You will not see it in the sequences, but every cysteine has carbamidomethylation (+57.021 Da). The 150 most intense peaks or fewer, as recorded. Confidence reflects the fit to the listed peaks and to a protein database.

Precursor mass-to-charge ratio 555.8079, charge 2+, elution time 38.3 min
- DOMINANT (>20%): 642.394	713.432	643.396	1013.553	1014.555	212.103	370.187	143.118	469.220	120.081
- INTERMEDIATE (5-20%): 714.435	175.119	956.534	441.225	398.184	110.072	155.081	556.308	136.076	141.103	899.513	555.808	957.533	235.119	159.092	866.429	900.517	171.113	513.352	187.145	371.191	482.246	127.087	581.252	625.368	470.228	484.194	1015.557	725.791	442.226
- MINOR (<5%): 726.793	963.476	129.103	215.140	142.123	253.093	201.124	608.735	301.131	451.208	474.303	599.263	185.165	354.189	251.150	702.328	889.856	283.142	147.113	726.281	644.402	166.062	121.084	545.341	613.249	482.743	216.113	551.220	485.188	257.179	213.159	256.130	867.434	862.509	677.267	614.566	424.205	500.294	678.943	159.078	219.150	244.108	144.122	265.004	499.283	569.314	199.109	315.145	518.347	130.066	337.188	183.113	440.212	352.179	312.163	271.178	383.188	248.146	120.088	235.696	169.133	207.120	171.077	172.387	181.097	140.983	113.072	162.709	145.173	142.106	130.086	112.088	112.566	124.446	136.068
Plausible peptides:
1. PGGWAPASVLR: firm
Monoisotopic mass: 1109.5982 Da
Share of listed intensity explained: 68%
From protein: Ceramide transfer protein (CERT1, Q9Y5P4)
Organism: Homo sapiens
Observed mass: 1109.601 Da
Labelled peaks: 642.394: y6+, 713.432: y7+, 643.396: y6+ 13C, 1013.553: y10+, 1014.555: y10+ 13C, 212.103: b3+, 370.187: a4+, 469.220: b5+, 714.435: y7+ 13C, 175.119: y1+, 956.534: y9+, 441.225: a5+, 398.184: b4+, 155.081: b2+, 556.308: prec++ 13C, 899.513: y8+, 555.808: prec++, 957.533: y9+ 13C, 159.092: imm. W, 900.517: y8+ 13C, 371.191: a4+ 13C, 127.087: a2+, 625.368: y6-NH3+, 1015.557: y10+ 13C2, 442.226: a5+ 13C, 301.131: internal GGW, 451.208: b5-H2O+, 474.303: y4+, 185.165: internal VL-CO, 644.402: y6+ 13C2, 545.341: y5+, 216.113: internal GW-CO, 213.159: internal VL, 256.130: internal PAS, 159.078: internal AS, 244.108: internal GW, 315.145: internal GWA, 271.178: y2-NH3+, 112.088: imm. R-NH3

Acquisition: This sample is of Homo sapiens origin. Fragmentation = HCD.